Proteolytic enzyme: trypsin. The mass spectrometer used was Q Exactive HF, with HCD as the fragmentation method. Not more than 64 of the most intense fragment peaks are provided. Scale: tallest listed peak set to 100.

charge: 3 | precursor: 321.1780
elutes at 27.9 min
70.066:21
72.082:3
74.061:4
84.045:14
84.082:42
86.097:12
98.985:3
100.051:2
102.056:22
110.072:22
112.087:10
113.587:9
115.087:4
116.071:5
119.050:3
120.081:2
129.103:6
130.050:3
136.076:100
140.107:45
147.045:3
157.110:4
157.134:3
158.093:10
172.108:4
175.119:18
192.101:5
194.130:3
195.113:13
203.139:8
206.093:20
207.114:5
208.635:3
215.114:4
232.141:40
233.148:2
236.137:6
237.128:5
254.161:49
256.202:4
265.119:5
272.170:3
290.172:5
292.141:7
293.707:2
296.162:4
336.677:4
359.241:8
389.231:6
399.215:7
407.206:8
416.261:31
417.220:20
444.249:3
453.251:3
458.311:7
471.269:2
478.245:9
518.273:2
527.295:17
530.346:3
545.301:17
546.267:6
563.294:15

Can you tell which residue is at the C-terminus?
Arginine, i.e. R.

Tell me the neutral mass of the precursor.
The expression (m/z − 1.00728) × 3 evaluates to 960.512 Da.

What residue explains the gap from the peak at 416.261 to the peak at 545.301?
For a gap of 129.040, the match is glutamate (E), with residue mass 129.043.

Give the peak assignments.
175.119 = y1 | 232.141 = y2 | 416.261 = y3 | 208.635 = y3++ | 545.301 = y4 | 254.161 = b2 | 417.220 = b3 | 546.267 = b4 | 157.110 = y1-H2O | 158.093 = y1-NH3 | 215.114 = y2-NH3 | 527.295 = y4-H2O | 399.215 = b3-H2O | 389.231 = a3 | 518.273 = a4 | 70.066 = P immonium | 84.045 = E-H2O immonium | 102.056 = E immonium | 112.087 = R-NH3 immonium | 136.076 = Y immonium

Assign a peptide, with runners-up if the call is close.
RPYEK(prop)GR
ID confidence: 0.90

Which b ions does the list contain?
b2, b3 and b4.